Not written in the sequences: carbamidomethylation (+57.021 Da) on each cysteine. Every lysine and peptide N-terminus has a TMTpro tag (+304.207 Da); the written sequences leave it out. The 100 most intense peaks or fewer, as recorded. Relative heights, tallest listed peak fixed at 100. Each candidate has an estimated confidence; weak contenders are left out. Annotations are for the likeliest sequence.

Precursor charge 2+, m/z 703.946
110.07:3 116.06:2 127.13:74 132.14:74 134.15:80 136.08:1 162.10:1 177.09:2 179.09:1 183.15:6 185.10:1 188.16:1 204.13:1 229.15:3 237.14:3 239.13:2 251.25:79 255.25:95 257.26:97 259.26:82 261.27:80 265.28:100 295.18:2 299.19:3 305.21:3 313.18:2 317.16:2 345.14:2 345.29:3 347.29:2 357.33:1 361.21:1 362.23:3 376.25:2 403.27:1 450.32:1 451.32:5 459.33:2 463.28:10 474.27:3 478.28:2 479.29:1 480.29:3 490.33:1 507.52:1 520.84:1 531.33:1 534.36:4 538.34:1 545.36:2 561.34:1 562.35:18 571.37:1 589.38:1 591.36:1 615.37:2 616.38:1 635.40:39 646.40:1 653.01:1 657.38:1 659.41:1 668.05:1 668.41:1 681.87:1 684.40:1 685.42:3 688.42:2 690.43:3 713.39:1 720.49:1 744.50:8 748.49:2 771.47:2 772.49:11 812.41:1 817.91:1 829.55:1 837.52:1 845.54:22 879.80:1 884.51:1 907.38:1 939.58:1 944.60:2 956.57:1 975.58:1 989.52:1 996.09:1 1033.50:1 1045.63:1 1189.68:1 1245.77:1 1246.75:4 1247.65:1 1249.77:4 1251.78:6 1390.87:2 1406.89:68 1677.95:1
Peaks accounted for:
| m/z | ion |
|---|---|
| 451.32 | y1 +K |
| 538.34 | y2 +S |
| 635.40 | y3 +P |
| 748.49 | y4 +L |
| 845.54 | y5 +P |
| 944.60 | y6 +V |
| 362.23 | b1 +G |
| 463.28 | b2 +T |
| 562.35 | b3 +V |
| 659.41 | b4 +P |
| 772.49 | b5 +L |
| 956.57 | b7 +PS |
| 534.36 | a3 |
| 744.50 | a5 |
| 1406.89 | parent |
| 305.21 | intact tag |
| 127.13 | reporter ion |
| 132.14 | reporter ion |
| 134.15 | reporter ion |
Sequence: GTVPLPSK 90%
Modified residues: only the fixed ones | Formula: C52[13C]14H113N11[15N]4O17 | Calculated mass: 1405.8790 Da | Share of listed intensity explained: 39% | Bonds covered: 7 of 7 | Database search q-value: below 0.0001

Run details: The biological source of the sample is Cricetulus griseus. The sample: run type: fraction series; strain: CHO-K1 GS; material: cells; extract: tryptic peptides, high pH reversed-phase fraction; fraction: fraction 4. Protease used: trypsin. The instrument was timsTOF Pro.